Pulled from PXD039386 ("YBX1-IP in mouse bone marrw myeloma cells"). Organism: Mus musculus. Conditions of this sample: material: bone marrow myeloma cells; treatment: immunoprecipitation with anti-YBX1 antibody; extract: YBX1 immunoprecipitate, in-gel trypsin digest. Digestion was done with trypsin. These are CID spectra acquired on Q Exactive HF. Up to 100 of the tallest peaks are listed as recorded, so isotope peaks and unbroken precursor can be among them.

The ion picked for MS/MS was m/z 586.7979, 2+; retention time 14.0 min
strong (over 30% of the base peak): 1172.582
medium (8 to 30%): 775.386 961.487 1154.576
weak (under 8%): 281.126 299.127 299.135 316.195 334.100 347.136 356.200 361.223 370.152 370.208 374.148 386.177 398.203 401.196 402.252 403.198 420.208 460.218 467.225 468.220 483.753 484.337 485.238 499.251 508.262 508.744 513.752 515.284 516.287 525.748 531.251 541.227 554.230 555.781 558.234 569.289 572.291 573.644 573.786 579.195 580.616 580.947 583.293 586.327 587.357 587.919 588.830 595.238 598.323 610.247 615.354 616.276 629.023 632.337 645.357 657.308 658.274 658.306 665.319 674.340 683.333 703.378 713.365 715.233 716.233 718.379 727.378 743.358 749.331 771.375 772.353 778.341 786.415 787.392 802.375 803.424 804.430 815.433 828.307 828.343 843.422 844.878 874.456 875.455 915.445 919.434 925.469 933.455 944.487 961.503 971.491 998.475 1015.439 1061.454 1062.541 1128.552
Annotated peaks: 615.354 [y5+] | 775.386 [y6+ +C[Carbamidomethyl]] | 874.456 [y7+ +V] | 961.487 [y8+ +S] | 299.135 [b3+ +QT[Dehydrated]S] | 398.203 [b4+ +V] | 558.234 [b5+ +C[Carbamidomethyl]] | 657.308 [b6+ +V] | 998.475 [b9+ +NVQ] | 281.126 [b3-H2O+] | 370.208 [a4+] | 1172.582 [parent+] | 347.136 [internal SVC[Carbamidomethyl]] | 374.148 [internal C[Carbamidomethyl]VN] | 658.306 [b6+ isotope] | 875.455 [y7+ isotope]
Candidates:
- QT[Dehydrated]SVC[Carbamidomethyl]VNVQR - 75%
Measured neutral mass: 1171.581 Da